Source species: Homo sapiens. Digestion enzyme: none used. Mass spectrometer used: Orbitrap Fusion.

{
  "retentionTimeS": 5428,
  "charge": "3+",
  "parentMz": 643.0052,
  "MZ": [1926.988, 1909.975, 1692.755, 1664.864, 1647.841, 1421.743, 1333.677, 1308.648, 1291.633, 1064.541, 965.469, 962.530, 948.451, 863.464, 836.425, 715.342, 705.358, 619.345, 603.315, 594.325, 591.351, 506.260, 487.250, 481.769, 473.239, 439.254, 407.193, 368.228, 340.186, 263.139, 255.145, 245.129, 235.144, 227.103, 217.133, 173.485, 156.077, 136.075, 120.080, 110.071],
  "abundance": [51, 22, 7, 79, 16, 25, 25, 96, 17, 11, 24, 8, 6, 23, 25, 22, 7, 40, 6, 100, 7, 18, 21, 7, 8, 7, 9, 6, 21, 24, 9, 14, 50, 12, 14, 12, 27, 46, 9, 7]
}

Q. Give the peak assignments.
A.
m/z 156.077: y1
m/z 255.145: y2
m/z 368.228: y3
m/z 594.325: y5
m/z 836.425: y7
m/z 965.469: y8
m/z 1064.541: y9
m/z 1308.648: y11
m/z 1421.743: y12
m/z 1664.864: y15
m/z 263.139: b2
m/z 407.193: b4
m/z 506.260: b5
m/z 619.345: b6
m/z 863.464: b8
m/z 962.530: b9
m/z 1333.677: b12
m/z 705.358: y6-17
m/z 948.451: y8-17
m/z 1291.633: y11-17
m/z 1647.841: y15-17
m/z 245.129: b2-18
m/z 235.144: a2
m/z 591.351: a6
m/z 1926.988: precursor
m/z 227.103: int. PE
m/z 340.186: int. PEL
m/z 439.254: int. PELV
m/z 473.239: int. PFVE
m/z 715.342: int. PFVENQ
m/z 110.071: imm. H
m/z 120.080: imm. F
m/z 136.075: imm. Y

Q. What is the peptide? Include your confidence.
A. YVSGVLPFVENQPELVH [99%]

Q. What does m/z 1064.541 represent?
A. mz=1064.541; ion=y9; description=the last 9 residues (VENQPELVH), charge 1+

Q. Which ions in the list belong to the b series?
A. b2, b4, b5, b6, b8, b9 and b12.

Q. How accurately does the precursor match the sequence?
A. The error is +2.6 ppm relative to the theoretical m/z of 643.0035.